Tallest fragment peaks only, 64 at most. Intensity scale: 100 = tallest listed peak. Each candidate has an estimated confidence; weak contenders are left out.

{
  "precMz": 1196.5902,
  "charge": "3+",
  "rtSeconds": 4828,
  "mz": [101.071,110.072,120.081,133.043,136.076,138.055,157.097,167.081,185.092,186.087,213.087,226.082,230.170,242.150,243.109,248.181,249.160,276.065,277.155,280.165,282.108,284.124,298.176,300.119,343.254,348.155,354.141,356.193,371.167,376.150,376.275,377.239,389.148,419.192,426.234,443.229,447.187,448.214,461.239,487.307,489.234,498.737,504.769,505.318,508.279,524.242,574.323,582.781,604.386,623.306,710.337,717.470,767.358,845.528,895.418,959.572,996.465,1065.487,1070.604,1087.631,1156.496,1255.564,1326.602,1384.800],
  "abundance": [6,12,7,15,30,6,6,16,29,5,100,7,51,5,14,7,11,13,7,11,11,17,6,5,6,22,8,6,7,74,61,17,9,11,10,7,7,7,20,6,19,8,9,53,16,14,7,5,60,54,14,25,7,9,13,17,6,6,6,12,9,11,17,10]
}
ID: [+229.1629]-FMN[+0.9840]SGQTC[+57.0215]VAPDYILC[+57.0215]DPSIQNQIVEK[+229.1629] via the M+1 peak
Chance of being right: 90%
Modified residues: a TMT 6/10/11-plex tag on the N-terminus, deamidation on N3, carbamidomethylation on C8, carbamidomethylation on C16 and a TMT 6/10/11-plex tag on K27
Calculated monoisotopic mass: 3585.7559 Da
Share of listed intensity explained: 85%
Backbone bonds with an ion: 18 of 26
From protein: Aldehyde dehydrogenase, dimeric NADP-preferring (ALDH3A1, P30838)
Observed mass: 3586.749 Da (M+1 peak)
Residues the ladder does not order: P11-D17, P18-I20
What each peak is: 213.087 (int. PD); 376.150 (int. PDY); 376.275 (y1+); 604.386 (y3+); 623.306 (b3+); 505.318 (y2+); 230.170 (tag ion); 136.076 (immonium Y); 185.092 (int. PS); 717.470 (y4+); 489.234 (int. PDYI); 959.572 (y6+); 284.124 (int. APD); 1326.602 (b10+); 377.239 (b1+); 508.279 (b2+); 167.081 (int. PS-H2O); 133.043 (immonium C(cam)); 710.337 (b4+); 243.109 (int. QN); 895.418 (b6+); 276.065 (int. C[+57.0215]D); 1087.631 (y7+); 1255.564 (b9+); 282.108 (int. DPS-H2O); 280.165 (int. PSI-H2O); 249.160 (int. YI-CO); 1384.800 (y10+); 426.234 (int. PSIQ); 845.528 (y5+); 1156.496 (b8+); 389.148 (int. LC[+57.0215]D); 767.358 (b5+); 371.167 (int. QNQ); 120.081 (immonium F); 277.155 (int. YI); 447.187 (int. APDY); 157.097 (int. PS-CO); 298.176 (int. PSI); 996.465 (b7+); 101.071 (immonium Q); 1070.604 (y7-NH3+); 356.193 (int. IQN); 487.307 (y2-H2O+); 186.087 (int. GQ); 242.150 (int. IQ); 300.119 (int. DPS)

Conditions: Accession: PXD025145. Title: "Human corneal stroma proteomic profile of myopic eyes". Sample: Homo sapiens. Cross-sectional case-control study comparing the corneal stroma proteome of eyes with low versus high myopia, using lenticules removed during small incision lenticule extraction surgery. Nine eyes per group were pooled into three mixtures per group, labelled with TMT and analysed together in one multiplex split into fractions; key proteins were validated by PRM. Sample details: run type: fraction series; material: corneal stroma tissue (surgical lenticule); clinical group: myopia; tmt channels: low myopia (3 pools) and high myopia (3 pools); fraction: fraction 8. The protease used was trypsin. Instrument: Q Exactive (fragmentation by HCD).